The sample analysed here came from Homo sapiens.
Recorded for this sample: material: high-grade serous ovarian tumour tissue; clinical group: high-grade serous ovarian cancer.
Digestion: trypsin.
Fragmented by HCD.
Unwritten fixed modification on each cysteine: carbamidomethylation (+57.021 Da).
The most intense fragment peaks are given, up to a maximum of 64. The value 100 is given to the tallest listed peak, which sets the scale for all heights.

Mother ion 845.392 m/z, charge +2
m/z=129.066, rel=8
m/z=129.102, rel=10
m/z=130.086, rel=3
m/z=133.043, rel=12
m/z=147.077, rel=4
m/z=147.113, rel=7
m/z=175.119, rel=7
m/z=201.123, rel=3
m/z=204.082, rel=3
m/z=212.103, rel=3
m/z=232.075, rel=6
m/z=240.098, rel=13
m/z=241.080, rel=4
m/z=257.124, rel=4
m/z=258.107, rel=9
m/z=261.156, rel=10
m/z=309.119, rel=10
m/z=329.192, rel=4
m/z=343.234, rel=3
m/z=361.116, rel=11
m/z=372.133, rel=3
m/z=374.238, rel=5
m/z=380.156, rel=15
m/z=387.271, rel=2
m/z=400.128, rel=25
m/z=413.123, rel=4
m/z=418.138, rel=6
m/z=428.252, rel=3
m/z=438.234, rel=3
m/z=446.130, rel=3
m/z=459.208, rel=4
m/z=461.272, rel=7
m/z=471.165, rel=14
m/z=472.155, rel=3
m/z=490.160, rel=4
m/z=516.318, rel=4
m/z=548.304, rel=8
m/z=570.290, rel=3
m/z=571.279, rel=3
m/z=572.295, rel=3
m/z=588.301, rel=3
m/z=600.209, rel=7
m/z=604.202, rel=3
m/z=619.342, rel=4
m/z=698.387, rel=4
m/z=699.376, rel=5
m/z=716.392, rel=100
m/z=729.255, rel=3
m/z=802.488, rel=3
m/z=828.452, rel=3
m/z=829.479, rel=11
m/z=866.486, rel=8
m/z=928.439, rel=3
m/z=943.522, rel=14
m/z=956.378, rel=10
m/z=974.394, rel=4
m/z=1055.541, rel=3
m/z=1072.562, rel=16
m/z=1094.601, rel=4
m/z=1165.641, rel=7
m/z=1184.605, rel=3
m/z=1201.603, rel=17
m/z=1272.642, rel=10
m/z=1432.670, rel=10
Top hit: EQCAEENIPASSLNK (very strong)
PTMs: only the fixed ones; Elemental formula: C68H112N20O28S; Share of listed intensity explained: 73%; Organism: Homo sapiens
Explained peaks: 129.102: y1-H2O | 130.086: y1-NH3 | 133.043: immonium C(cam) | 147.113: y1 | 201.123: int(SL) | 204.082: int(CA-CO) | 232.075: int(CA) | 240.098: b2-H2O | 241.080: b2-NH3 | 258.107: b2 | 261.156: y2 | 361.116: int(CAE) | 374.238: y3 | 400.128: b3-H2O | 418.138: b3 | 461.272: y4 | 471.165: b4-H2O | 490.160: int(CAEE) | 548.304: y5 | 570.290: int(PASSLN) | 600.209: b5-H2O | 619.342: y6 | 698.387: y7-H2O | 716.392: y7 | 729.255: b6-H2O | 829.479: y8 | 943.522: y9 | 956.378: b8-H2O | 974.394: b8 | 1055.541: y10-NH3 | 1072.562: y10 | 1201.603: y11 | 1272.642: y12 | 1432.670: y13